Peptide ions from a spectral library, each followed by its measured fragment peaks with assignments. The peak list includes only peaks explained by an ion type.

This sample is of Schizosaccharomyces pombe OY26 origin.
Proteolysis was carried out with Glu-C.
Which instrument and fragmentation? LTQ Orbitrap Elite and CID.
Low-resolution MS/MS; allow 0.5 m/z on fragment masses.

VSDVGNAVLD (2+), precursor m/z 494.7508
productMz: 229.11 | intensity: 5 | assignment: y_2-H2O,
productMz: 247.05 | intensity: 65 | assignment: y_2,
productMz: 284.10 | intensity: 10 | assignment: b_3-H2O,
productMz: 302.21 | intensity: 7 | assignment: b_3,
productMz: 346.18 | intensity: 15 | assignment: y_3,
productMz: 373.18 | intensity: 11 | assignment: a_4,
productMz: 401.18 | intensity: 16 | assignment: b_4,
productMz: 417.22 | intensity: 65 | assignment: y_4,
productMz: 418.27 | intensity: 2 | assignment: y_4 isotope,
productMz: 458.17 | intensity: 9 | assignment: b_5,
productMz: 531.16 | intensity: 6 | assignment: y_5,
productMz: 554.20 | intensity: 6 | assignment: b_6-H2O,
productMz: 555.21 | intensity: 28 | assignment: b_6-NH3,
productMz: 571.24 | intensity: 6 | assignment: y_6-NH3,
productMz: 572.22 | intensity: 80 | assignment: b_6,
productMz: 573.13 | intensity: 6 | assignment: b_6 isotope,
productMz: 588.28 | intensity: 32 | assignment: y_6,
productMz: 626.30 | intensity: 16 | assignment: b_7-NH3,
productMz: 643.27 | intensity: 21 | assignment: b_7,
productMz: 644.34 | intensity: 3 | assignment: b_7 isotope,
productMz: 724.36 | intensity: 8 | assignment: b_8-H2O,
productMz: 725.28 | intensity: 48 | assignment: b_8-NH3,
productMz: 742.33 | intensity: 100 | assignment: b_8,
productMz: 743.36 | intensity: 8 | assignment: b_8 isotope,
productMz: 837.36 | intensity: 4 | assignment: b_9-H2O,
productMz: 838.34 | intensity: 23 | assignment: b_9-NH3,
productMz: 855.40 | intensity: 58 | assignment: b_9,
productMz: 856.45 | intensity: 4 | assignment: b_9 isotope
Match confidence: high

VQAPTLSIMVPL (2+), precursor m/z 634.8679
productMz: 229.07 | intensity: 48 | assignment: y_2,
productMz: 299.23 | intensity: 3 | assignment: b_3,
productMz: 328.23 | intensity: 4 | assignment: y_3,
productMz: 459.19 | intensity: 4 | assignment: y_4,
productMz: 572.28 | intensity: 10 | assignment: y_5,
productMz: 573.39 | intensity: 2 | assignment: y_5 isotope,
productMz: 592.37 | intensity: 5 | assignment: b_6-H2O,
productMz: 659.38 | intensity: 10 | assignment: y_6,
productMz: 679.48 | intensity: 3 | assignment: b_7-H2O,
productMz: 697.42 | intensity: 13 | assignment: b_7,
productMz: 810.50 | intensity: 9 | assignment: b_8,
productMz: 811.65 | intensity: 2 | assignment: b_8 isotope,
productMz: 941.55 | intensity: 9 | assignment: b_9,
productMz: 1022.56 | intensity: 10 | assignment: b_10-H2O,
productMz: 1023.73 | intensity: 4 | assignment: b_10-H2O isotope,
productMz: 1040.60 | intensity: 100 | assignment: b_10,
productMz: 1041.59 | intensity: 19 | assignment: y_10,
productMz: 1042.61 | intensity: 2 | assignment: y_10 isotope
Match confidence: high

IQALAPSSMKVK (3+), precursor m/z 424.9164
productMz: 225.12 | intensity: 6 | assignment: b_2-NH3,
productMz: 242.12 | intensity: 11 | assignment: b_2,
productMz: 313.25 | intensity: 5 | assignment: b_3,
productMz: 379.81 | intensity: 5 | assignment: y_7-H2O 2+,
productMz: 388.89 | intensity: 29 | assignment: y_7 2+,
productMz: 481.06 | intensity: 9 | assignment: y_9 2+,
productMz: 497.46 | intensity: 4 | assignment: b_5,
productMz: 505.39 | intensity: 2 | assignment: y_4,
productMz: 507.51 | intensity: 10 | assignment: y_10-H2O 2+,
productMz: 516.54 | intensity: 100 | assignment: y_10 2+,
productMz: 580.58 | intensity: 14 | assignment: y_11 2+,
productMz: 592.43 | intensity: 3 | assignment: y_5,
productMz: 679.47 | intensity: 4 | assignment: y_6,
productMz: 680.45 | intensity: 1 | assignment: y_6 isotope,
productMz: 776.49 | intensity: 11 | assignment: y_7,
productMz: 777.51 | intensity: 4 | assignment: y_7 isotope,
productMz: 847.51 | intensity: 3 | assignment: y_8,
productMz: 848.50 | intensity: 1 | assignment: y_8 isotope
Match confidence: high